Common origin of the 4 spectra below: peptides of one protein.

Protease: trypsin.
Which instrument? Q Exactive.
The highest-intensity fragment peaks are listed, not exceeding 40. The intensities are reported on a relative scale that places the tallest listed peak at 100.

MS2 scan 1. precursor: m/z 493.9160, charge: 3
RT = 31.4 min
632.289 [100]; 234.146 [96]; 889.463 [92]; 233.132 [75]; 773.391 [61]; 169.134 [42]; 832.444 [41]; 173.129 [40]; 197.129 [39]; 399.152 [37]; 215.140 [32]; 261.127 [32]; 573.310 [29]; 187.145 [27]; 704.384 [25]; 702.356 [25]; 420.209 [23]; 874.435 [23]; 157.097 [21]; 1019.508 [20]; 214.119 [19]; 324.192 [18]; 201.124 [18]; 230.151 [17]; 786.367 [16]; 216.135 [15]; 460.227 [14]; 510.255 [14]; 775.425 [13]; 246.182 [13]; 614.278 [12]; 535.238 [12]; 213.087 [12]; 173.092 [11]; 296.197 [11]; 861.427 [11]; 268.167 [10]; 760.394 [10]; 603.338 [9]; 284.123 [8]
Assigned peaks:
- 234.15: y2
- 420.21: y4
- 535.24: y5
- 632.29: y6
- 760.39: y7
- 861.43: y8
- 1019.51: y10
- 510.26: y10++
- 261.13: b2
- 216.14: y2-H2O
- 614.28: y6-H2O
- 197.13: b2-CH4SO
- 702.36: b7-H2O
- 233.13: a2
- 284.12: int(PDA)
- 399.15: int(PDAD)
Best candidate: M[+15.9949]LTVSATKPDADSK
Confidence: 0.99

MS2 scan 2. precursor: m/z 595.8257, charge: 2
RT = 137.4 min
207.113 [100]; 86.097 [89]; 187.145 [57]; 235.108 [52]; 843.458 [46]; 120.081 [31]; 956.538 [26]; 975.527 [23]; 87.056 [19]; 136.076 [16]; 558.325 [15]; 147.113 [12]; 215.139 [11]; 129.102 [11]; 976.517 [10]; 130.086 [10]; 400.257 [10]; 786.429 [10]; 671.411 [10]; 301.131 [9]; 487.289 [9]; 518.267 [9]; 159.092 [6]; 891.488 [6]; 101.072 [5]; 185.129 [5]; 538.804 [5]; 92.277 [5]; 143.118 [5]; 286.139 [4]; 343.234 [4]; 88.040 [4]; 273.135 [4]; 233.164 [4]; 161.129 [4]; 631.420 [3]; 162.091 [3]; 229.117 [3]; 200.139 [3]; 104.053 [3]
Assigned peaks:
- 147.11: y1
- 343.23: y3
- 400.26: y4
- 487.29: y5
- 558.33: y6
- 671.41: y7
- 786.43: y8
- 843.46: y9
- 956.54: y10
- 235.11: b2
- 129.10: y1-H2O
- 130.09: y1-NH3
- 207.11: a2
- 185.13: int(IA)
- 229.12: int(DI)
- 286.14: int(LGD)
- 86.10: imm(L/I)
- 88.04: imm(D)
- 120.08: imm(F)
Best candidate: SFLGDIASGPVK
Confidence: 0.99

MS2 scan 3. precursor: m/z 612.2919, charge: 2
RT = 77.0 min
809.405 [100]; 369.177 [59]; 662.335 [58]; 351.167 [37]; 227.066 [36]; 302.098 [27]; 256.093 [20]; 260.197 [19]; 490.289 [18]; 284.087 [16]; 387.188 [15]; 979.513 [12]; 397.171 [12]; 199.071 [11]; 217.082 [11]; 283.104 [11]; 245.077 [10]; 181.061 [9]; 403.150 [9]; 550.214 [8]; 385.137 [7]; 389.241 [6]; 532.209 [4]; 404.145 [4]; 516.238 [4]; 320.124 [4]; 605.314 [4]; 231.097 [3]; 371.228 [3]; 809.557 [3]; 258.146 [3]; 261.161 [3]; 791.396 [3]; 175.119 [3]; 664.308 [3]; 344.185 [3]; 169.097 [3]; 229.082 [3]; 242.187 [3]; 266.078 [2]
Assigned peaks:
- 260.20: y2
- 389.24: y3
- 490.29: y4
- 605.31: y5
- 662.34: y6
- 809.41: y7
- 979.51: y9
- 245.08: b2
- 302.10: b3
- 242.19: y2-H2O
- 371.23: y3-H2O
- 791.40: y7-H2O
- 227.07: b2-H2O
- 284.09: b3-H2O
- 397.17: b4-H2O
- 217.08: a2
- 231.10: int(TE)
- 261.16: int(IF)
- 320.12: int(FGD)
- 344.19: int(TEL)
Best candidate: EDGIFGDTELK
Confidence: 0.99

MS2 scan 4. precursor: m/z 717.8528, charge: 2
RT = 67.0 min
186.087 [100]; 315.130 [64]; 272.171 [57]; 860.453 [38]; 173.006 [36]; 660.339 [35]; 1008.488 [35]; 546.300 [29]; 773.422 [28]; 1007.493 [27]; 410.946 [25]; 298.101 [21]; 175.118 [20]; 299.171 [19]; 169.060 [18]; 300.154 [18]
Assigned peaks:
- 175.12: y1
- 546.30: y5
- 660.34: y6
- 773.42: y7
- 860.45: y8
- 1007.49: y9
- 186.09: b2
- 315.13: b3
- 169.06: b2-NH3
- 298.10: b3-NH3
- 1008.49: y9 isotope
Best candidate: GQEIM[+15.9949]SINGTNVR
Confidence: 0.99

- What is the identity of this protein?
  PDZ domain-containing protein (THAPSDRAFT_21595, B8BWS4, Thalassiosira pseudonana).

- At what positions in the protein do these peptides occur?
  MLTVSATKPDADSK (477-490), EDGIFGDTELK (597-607), SFLGDIASGPVK (717-728), GQEIMSINGTNVR (880-892).

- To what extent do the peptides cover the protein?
  Together they cover 50 out of 1129 residues (4%).